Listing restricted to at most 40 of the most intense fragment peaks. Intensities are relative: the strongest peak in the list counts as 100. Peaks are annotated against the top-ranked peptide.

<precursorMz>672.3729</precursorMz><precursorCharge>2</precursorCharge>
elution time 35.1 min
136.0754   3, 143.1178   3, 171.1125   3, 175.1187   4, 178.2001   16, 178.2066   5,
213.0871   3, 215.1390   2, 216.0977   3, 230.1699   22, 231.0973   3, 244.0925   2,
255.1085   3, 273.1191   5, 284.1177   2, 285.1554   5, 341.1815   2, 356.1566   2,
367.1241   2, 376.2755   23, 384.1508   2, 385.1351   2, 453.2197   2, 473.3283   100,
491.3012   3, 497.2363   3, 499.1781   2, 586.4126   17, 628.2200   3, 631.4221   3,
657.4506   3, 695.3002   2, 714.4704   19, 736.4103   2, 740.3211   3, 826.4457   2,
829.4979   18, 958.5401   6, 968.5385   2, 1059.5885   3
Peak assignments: {"376.2755": "y1", "473.3283": "y2", "586.4126": "y3", "657.4506": "y4", "714.4704": "y5", "829.4979": "y6", "958.5401": "y7", "1059.5885": "y8", "171.1125": "b2", "285.1554": "b3", "497.2363": "b5-H2O", "740.3211": "b8-H2O", "143.1178": "a2", "213.0871": "TE-H2O internal", "216.0977": "NT internal", "231.0973": "TE internal", "244.0925": "DGA internal", "255.1085": "GNT-H2O internal", "273.1191": "GNT internal", "230.1699": "intact tag"}
Top hit: IGNTEDGALPK[TMT6plex] - 0.99
Modified residues: a TMT 6/10/11-plex tag on K11 | Protein match: (E3-independent) E2 ubiquitin-conjugating enzyme UBE2O (Ube2o, Q6ZPJ3) | Protein positions: 657-667 | Taxon: Mus musculus | Measured neutral mass: 1342.731 Da | Stretches of unproven order: I1-G2

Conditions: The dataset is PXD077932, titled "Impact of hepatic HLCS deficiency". The sample derives from Mus musculus. Recorded for this sample: run type: fraction series; material: liver; genotype: Hlcs floxed; time: 24 h fasted; tmt mix: eGFP-injected control and iCre-injected Hlcs liver knockout; fraction: 9. The proteins were cleaved with trypsin. Mass spectrometer: Orbitrap Fusion Lumos. Fragmentation method: HCD.